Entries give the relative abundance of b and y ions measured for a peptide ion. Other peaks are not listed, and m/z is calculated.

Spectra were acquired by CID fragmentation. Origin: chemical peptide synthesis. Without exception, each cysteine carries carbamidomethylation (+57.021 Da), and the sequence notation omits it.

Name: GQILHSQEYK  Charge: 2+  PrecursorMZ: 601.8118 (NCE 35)
186.087	220	b2
275.161	10	b5^2
299.171	290	b3
310.176	420	y2
396.188	130	y6^2
412.255	70	b4
439.219	50	y3
452.730	120	y7^2
509.272	390	y8^2
528.759	20	b9^2
549.314	300	b5
567.277	90	y4
573.301	30	y9^2
636.346	90	b6
654.309	549	y5
764.405	60	b7
791.368	999	y6
893.448	649	b8
904.452	649	y7
1017.536	260	y8
1056.511	200	b9

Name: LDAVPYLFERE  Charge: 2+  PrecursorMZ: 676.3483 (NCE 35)
229.118	60	b2
300.155	150	b3
399.224	180	b4
433.204	20	y3
477.240	50	y7^2
526.774	20	y8^2
562.293	10	y9^2
580.273	50	y4
602.822	60	b10^2
619.806	20	y10^2
659.340	30	b6
693.357	30	y5
772.424	30	b7
856.420	20	y6
919.492	20	b8
953.473	999	y7
1048.535	10	b9
1052.541	20	y8
1123.578	30	y9

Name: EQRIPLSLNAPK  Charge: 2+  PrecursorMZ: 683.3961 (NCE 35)
244.166	206	y2
315.203	65	y3
412.735	33	b7^2
414.210	87	b3
429.246	43	y4
469.277	11	b8^2
526.298	11	b9^2
527.294	119	b4
542.330	43	y5
554.846	11	y10^2
561.817	33	b10^2
610.343	141	b11^2
618.875	999	y11^2
629.362	76	y6
737.430	76	b6
824.462	33	b7
839.499	228	y8
937.547	87	b8
952.583	65	y9
1051.589	109	b9
1122.627	532	b10
1219.679	11	b11

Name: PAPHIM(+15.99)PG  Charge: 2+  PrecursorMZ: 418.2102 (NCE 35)
169.097	100	b2
173.092	699	y2
258.650	20	b5^2
285.639	10	y5^2
320.127	160	y3
332.168	200	b6^2
334.165	20	y6^2
369.684	30	y7^2
380.694	40	b7^2
403.209	180	b4
433.212	50	y4
516.293	150	b5
570.270	50	y5
663.328	999	b6
667.323	300	y6
738.360	20	y7

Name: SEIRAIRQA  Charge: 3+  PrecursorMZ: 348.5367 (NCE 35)
217.082	170	b2
218.114	10	y2
243.637	10	b4^2
330.166	20	b3
357.722	40	y6^2
374.215	30	y3
414.264	999	y7^2
477.778	20	b8^2
478.785	90	y8^2
487.299	10	y4

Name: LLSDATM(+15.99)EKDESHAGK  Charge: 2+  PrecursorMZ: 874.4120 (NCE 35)
275.171	87	y3
412.230	43	y4
499.262	391	y5
500.271	87	b5
601.319	43	b6
624.780	261	y11^2
628.305	999	y6
660.298	608	y12^2
668.800	130	b12^2
717.812	261	y13^2
737.330	174	b13^2
743.332	695	y7
748.355	43	b7
761.328	912	y14^2
772.849	521	b14^2
801.359	391	b15^2
817.870	391	y15^2
1000.469	304	y9
1005.492	217	b9
1120.519	608	b10
1147.505	174	y10
1248.552	217	y11
1249.562	695	b11
1319.590	130	y12
1336.594	87	b12
1473.653	217	b13
1521.649	217	y14
1544.690	87	b14

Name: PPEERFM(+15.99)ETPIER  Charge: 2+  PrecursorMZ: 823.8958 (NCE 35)
304.162	15	y2
324.155	45	b3
453.198	89	b4
514.298	224	y4
516.726	15	b8^2
567.250	60	b9^2
597.800	253	y9^2
609.299	149	b5
615.346	939	y5
662.322	999	y10^2
672.319	15	b11^2
726.843	343	y11^2
736.840	60	b12^2
744.389	89	y6
756.367	45	b6
775.369	328	y12^2
891.424	45	y7
903.403	30	b7
1032.446	507	b8
1038.492	119	y8
1133.493	60	b9
1194.594	30	y9
1343.630	30	b11
1472.673	298	b12